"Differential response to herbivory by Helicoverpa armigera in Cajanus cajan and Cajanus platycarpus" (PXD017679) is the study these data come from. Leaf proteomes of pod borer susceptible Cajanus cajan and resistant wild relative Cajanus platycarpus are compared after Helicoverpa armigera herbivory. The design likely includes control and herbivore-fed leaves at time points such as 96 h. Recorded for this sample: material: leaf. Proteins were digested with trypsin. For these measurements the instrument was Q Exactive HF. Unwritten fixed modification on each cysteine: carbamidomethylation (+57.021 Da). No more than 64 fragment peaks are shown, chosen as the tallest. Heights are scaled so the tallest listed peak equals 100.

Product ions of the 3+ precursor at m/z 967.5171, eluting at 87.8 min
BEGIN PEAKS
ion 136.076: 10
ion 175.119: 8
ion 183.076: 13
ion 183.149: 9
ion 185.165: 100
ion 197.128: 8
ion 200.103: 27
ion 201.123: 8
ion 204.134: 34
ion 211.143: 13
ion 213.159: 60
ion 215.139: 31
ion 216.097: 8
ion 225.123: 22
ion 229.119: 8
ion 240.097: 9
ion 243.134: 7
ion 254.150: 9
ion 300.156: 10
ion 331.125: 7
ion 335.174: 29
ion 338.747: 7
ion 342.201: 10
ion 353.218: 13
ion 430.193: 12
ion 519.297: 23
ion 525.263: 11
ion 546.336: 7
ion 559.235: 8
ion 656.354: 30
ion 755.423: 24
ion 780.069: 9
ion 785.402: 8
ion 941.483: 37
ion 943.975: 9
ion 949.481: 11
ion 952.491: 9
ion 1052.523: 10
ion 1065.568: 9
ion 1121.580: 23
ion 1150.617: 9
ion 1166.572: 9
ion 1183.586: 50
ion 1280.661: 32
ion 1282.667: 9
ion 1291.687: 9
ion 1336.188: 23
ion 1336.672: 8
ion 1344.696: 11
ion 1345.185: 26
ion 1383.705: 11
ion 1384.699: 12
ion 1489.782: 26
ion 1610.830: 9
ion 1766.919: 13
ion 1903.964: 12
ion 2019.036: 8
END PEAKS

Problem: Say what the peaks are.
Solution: 204.134 (y2 +GK) | 335.174 (y3 +M) | 519.297 (y5 +AI) | 656.354 (y6 +H) | 755.423 (y7 +V) | 941.483 (y9 +GE) | 1183.586 (y11 +NQ) | 1282.667 (y12 +V) | 1383.705 (y13 +T) | 1610.830 (y15 +NL) | 1766.919 (y17 +GV) | 1903.964 (y18 +H) | 952.491 (y18^2) | 1065.568 (y20^2 +IL) | 1344.696 (y25^2) | 213.159 (b2 +IV) | 342.201 (b3 +E) | 1052.523 (y10-17) | 943.975 (y18-17^2) | 1121.580 (y21-17^2) | 1336.188 (y25-17^2) | 525.263 (b5-18) | 185.165 (a2) | 197.128 (int(LT-18)) | 201.123 (int(TV)) | 215.139 (int(LT)) | 225.123 (int(EI-18)) | 229.119 (int(VE)) | 243.134 (int(EI)) | 331.125 (int(ESN)) | 430.193 (int(VESN)) | 1384.699 (y13 iso1)

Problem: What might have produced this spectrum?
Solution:
1) IVESNVEILHGVNLTVNQGEVHAIMGK (confidence 99%)

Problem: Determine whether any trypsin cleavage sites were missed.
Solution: None present.

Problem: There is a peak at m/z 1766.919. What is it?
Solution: You are looking at y17 at m/z 1766.919, which corresponds to the last 17 residues (GVNLTVNQGEVHAIMGK), charge 1+.